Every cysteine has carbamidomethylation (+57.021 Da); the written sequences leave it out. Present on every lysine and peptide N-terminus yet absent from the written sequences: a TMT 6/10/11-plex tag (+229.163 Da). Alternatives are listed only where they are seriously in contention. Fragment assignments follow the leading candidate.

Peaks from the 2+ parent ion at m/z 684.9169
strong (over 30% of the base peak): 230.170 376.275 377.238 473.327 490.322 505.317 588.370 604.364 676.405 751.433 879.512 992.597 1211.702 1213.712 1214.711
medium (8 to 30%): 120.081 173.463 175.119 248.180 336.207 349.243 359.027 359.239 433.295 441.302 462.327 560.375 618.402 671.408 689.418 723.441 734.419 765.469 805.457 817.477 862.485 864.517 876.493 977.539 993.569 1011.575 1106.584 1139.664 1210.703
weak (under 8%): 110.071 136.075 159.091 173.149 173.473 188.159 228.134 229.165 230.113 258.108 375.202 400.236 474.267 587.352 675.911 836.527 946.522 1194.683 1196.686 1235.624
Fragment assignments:
mz,ion
376.275,y(1) +K
505.317,y(2) +E
618.402,y(3) +I
765.469,y(4) +F
879.512,y(5) +N
992.597,y(6) +I
377.238,b(1) +F
490.322,b(2) +I
604.364,b(3) +N
751.433,b(4) +F
864.517,b(5) +I
993.569,b(6) +E
862.485,y(5)-17
349.243,a(1)
462.327,a(2)
723.441,a(4)
836.527,a(5)
675.911,precursor-18^2+
676.405,precursor-17^2+
228.134,internal-IN
375.202,internal-INF
120.081,imm(F)
230.170,intact tag
Likeliest peptide: FINFIEK
Reliability: high, 99%
Alternative assignments: nothing close
Formula: C61[13C]8H107N11[15N]2O15
Theoretical neutral mass: 1367.8219 Da
Backbone bonds with an ion: 6 of 6
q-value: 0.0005
From protein: 1-phosphatidylinositol-4-phosphate 5-kinase (CTHT_0016710, G0S2C1)
Organism: Chaetomium thermophilum
Stretches of unproven order: none

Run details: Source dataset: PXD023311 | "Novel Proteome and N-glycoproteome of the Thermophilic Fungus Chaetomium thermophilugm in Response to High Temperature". Sampled organism(s): Thermochaetoides thermophila. The sample: strain: CGMCC 3.17990; material: mycelium; medium: CCM medium; time: 3 days growth; temperature: 30, 50 and 55 °C mixed in one TMT set; fraction: 2. Digest: trypsin. The fragmentation method was HCD, and the measurements were made on Q Exactive Plus.